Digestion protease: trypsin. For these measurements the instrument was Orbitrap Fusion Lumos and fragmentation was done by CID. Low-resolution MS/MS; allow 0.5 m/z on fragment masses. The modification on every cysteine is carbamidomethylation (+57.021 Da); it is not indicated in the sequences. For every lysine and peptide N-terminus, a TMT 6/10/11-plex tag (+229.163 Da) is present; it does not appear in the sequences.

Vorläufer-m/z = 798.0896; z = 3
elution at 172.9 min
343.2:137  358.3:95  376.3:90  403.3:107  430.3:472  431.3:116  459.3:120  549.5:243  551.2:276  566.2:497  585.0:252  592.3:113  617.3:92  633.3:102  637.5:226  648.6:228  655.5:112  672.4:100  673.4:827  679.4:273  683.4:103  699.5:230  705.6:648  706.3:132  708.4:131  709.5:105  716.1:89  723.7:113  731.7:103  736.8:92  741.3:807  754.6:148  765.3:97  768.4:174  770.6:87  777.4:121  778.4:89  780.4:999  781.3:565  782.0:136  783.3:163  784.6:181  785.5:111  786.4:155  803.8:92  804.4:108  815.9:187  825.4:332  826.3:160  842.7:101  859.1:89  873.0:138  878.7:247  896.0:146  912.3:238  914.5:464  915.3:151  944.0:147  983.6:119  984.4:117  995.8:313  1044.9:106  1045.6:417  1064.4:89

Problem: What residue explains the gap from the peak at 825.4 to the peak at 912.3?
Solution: Delta = 86.9; match: serine (S) (residue mass 87.0).

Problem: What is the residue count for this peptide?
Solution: It has 20 residues.

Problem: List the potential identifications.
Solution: LPQLVDMAAQIASGMAYVER
Confidence: 99%
Could also be: none

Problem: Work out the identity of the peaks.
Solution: 343.2 b1+, 403.3 y3+, 566.2 y4+, 705.6 b11++, 741.3 b12++, 768.4 y6+, 780.4 b5+, 781.3 b5+ M+1, 784.6 b13++, 825.4 y7+, 826.3 y7+ M+1, 878.7 b15++, 912.3 y8+, 995.8 b17++, 1044.9 b18++

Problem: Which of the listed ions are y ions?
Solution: y3, y4, y6, y7 and y8.

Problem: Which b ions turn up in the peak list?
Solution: b1, b5, b11, b12, b13, b15, b17 and b18.

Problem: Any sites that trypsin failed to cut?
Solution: No missed sites.

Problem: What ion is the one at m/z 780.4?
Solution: That's b5+ at m/z 780.4, in other words the first 5 residues (LPQLV), charge 1+.